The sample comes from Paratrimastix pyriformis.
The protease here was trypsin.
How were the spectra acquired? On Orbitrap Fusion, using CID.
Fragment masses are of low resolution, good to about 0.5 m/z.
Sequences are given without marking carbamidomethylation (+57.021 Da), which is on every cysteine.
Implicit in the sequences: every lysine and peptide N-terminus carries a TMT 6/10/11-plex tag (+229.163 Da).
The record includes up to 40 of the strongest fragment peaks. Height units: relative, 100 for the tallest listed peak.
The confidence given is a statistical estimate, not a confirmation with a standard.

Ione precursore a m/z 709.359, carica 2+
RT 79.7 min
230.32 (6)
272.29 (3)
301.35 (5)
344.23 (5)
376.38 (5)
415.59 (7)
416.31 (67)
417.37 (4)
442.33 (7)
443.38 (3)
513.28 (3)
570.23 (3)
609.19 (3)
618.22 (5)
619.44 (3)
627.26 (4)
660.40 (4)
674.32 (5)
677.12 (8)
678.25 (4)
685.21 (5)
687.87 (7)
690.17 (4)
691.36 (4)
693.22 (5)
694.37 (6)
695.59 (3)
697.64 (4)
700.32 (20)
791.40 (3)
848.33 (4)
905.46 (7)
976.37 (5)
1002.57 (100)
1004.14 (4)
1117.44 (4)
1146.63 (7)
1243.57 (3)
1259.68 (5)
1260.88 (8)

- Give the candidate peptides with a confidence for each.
  ADPFMGGPGSPR 99%

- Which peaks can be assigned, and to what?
  272.29 y2; 1002.57 y10; 301.35 b1; 660.40 b4; 791.40 b5; 1146.63 b10; 1243.57 b11; 416.31 y4 or b2; 700.32 prec-H2O++

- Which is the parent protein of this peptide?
  Calponin-homology (CH) domain-containing protein (PAPYR_3192, A0ABQ8UUY8), residues 939 to 950.

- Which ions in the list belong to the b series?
  b1, b4, b5, b10 and b11.

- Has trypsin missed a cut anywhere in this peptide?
  No missed sites.